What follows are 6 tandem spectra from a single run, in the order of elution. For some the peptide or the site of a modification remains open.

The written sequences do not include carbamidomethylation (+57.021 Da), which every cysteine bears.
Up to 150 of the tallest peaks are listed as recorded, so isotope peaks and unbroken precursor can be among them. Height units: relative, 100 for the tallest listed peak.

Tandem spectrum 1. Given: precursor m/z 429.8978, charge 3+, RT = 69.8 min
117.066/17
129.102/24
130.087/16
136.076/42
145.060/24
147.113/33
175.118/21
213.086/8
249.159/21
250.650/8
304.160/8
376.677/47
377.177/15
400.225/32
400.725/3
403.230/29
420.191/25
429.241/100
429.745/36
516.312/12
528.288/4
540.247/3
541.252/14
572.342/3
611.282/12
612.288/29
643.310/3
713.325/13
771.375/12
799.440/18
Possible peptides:
#1 TRNGVDQLVER at M+1: 99%
Observed mass: 1286.672 Da (M+1 peak)
Fragment matches:
* 175.12 = y1
* 304.16 = y2
* 403.23 = y3
* 516.31 = y4
* 528.29 = b5
* 643.31 = b6
* 771.38 = b7

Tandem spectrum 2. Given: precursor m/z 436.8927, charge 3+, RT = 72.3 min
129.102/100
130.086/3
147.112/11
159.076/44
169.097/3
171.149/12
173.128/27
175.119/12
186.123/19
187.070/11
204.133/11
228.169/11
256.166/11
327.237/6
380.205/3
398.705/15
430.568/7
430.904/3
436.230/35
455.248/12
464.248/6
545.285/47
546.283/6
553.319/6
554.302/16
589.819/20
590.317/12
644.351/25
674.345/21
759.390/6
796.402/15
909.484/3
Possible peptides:
#1 DANVINQHIQ(deam)R: 45%
#2 DANVIN(deam)QHIQR: 40%
#3 DANVINQ(deam)HIQR: 15%
Observed mass: 1307.656 Da
Fragment matches for the leading candidate:
* 159.08 = a2
* 175.12 = y1
* 187.07 = b2
* 398.71 = y6²⁺
* 455.25 = y7²⁺
* 554.30 = y4
* 796.40 = y6
* 909.48 = y7

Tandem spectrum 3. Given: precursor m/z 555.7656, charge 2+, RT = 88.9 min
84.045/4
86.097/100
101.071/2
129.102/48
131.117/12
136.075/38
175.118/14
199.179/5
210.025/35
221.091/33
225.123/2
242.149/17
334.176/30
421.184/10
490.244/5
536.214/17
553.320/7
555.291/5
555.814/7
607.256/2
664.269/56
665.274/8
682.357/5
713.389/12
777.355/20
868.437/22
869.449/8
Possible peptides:
#1 YGLIGAN(deam)GCGK: 98%
Observed mass: 1109.517 Da
Fragment matches:
* 86.10 = L/I immonium
* 129.10 = y1-H2O
* 136.08 = Y immonium
* 221.09 = b2
* 242.15 = internal IGA
* 334.18 = b3
* 421.18 = y4
* 536.21 = y5
* 607.26 = y6
* 664.27 = y7
* 665.27 = y7 iso1
* 777.36 = y8

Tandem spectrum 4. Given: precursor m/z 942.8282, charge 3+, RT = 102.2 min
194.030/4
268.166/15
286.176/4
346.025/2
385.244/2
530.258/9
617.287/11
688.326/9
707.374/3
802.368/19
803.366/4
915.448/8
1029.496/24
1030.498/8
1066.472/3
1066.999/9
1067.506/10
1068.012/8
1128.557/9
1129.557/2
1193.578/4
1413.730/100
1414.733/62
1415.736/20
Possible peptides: unknown
Observed mass: 2825.463 Da

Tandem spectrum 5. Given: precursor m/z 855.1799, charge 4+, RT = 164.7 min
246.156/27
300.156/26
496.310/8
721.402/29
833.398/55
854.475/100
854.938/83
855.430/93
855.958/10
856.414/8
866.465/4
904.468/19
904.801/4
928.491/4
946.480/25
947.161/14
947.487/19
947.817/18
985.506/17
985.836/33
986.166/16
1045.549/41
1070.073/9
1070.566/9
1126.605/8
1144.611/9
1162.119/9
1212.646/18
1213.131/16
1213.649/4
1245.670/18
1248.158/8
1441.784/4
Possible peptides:
#1 IDAYDGADTATALNAVVVRNPEALKEAEASDAR at M+1: 90%
Observed mass: 3416.690 Da (M+1 peak)
Fragment matches:
* 246.16 = y2
* 300.16 = b3
* 904.47 = y26³⁺
* 904.80 = y26³⁺ iso1
* 947.16 = y28³⁺
* 947.49 = y28³⁺ iso1
* 947.82 = y28³⁺ iso2
* 985.51 = y29³⁺
* 985.84 = y29³⁺ iso1
* 986.17 = y29³⁺ iso2
* 1070.07 = y20²⁺
* 1070.57 = y20²⁺ iso1
* 1126.61 = y21²⁺
* 1162.12 = y22²⁺
* 1212.65 = y23²⁺
* 1248.16 = y24²⁺

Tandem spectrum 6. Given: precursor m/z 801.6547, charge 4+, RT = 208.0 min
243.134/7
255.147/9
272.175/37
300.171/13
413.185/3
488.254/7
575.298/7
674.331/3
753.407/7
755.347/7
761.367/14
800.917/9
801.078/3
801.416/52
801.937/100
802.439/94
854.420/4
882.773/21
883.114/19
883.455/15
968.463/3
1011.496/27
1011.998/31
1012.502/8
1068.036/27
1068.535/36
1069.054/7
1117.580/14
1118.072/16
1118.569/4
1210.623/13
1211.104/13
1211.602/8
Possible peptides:
#1 WLAANPEWVLSDILVTHHHNDHVGGVER at M+2: 70%
#2 WLSANPDWVLSDILVTHHHNDHVGGVER: 20%
Observed mass: 3202.590 Da (M+2 peak)
Fragment matches for the leading candidate:
* 272.18 = a2
* 300.17 = b2
* 413.19 = internal PEW
* 753.41 = y7
* 882.77 = y23³⁺
* 883.11 = y23³⁺ iso1
* 883.46 = y23³⁺ iso2
* 968.46 = b8
* 1011.50 = y18²⁺
* 1012.00 = y18²⁺ iso1
* 1012.50 = y18²⁺ iso2
* 1068.04 = y19²⁺
* 1068.54 = y19²⁺ iso1
* 1117.58 = y20²⁺
* 1118.07 = y20²⁺ iso1
* 1118.57 = y20²⁺ iso2
* 1210.62 = y21²⁺

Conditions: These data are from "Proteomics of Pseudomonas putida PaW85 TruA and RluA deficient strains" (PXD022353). The sample is from Pseudomonas putida KT2440. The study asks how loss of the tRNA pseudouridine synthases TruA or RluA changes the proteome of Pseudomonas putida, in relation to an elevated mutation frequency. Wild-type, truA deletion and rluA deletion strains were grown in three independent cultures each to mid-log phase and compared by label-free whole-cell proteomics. Sample details: strain: PaW85 (KT2440 isogenic); material: whole cells; genotype: truA deletion; medium: M9 glucose + casamino acids; time: mid-log phase. Digestion was done with trypsin. Spectrometer: LTQ Orbitrap XL.